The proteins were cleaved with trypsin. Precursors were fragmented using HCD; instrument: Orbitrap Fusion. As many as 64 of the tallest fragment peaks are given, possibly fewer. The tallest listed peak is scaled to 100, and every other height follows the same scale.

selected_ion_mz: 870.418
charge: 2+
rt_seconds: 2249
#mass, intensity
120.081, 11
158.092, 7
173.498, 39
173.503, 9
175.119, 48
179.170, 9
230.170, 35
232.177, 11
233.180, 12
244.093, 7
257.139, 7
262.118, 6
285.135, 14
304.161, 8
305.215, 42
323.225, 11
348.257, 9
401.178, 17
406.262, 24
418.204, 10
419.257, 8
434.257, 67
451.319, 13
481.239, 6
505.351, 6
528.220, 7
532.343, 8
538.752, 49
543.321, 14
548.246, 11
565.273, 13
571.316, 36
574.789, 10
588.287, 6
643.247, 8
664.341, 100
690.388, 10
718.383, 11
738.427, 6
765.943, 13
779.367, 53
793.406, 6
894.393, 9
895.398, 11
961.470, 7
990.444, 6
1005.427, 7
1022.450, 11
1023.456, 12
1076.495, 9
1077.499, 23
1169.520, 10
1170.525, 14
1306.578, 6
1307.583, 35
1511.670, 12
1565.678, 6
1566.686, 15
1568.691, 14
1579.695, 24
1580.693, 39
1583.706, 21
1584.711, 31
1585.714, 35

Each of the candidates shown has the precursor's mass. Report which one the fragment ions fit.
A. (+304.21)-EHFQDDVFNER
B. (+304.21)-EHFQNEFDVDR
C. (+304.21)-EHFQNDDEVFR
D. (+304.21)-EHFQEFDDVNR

A

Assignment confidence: 99%
Fragment ions: y5 at 664.341 | b1 at 434.257 | y6 at 779.367 | b6++ at 538.752 | y1 at 175.119 | tag ion at 305.215 | b2 at 571.316 | a1 at 406.262 | y3-NH3 at 401.178 | HF internal at 285.135 | a2 at 543.321 | y9 isotope at 1170.525 | y4 at 565.273 | y8 isotope at 1023.456 | imm. F at 120.081 | y4-NH3 at 548.246 | b3 at 718.383 | y8 at 1022.450 | y3 at 418.204 | a3 at 690.388 | y9 at 1169.520 | b6 at 1076.495 | y7 at 894.393 | y2 at 304.161 | HF-CO internal at 257.139 | y1-NH3 at 158.092 | HFQD internal at 528.220 | b5 at 961.470 | QD internal at 244.093 | y8-NH3 at 1005.427 | FN internal at 262.118 | b5++ at 481.239 | y10 at 1306.578 | b7++ at 588.287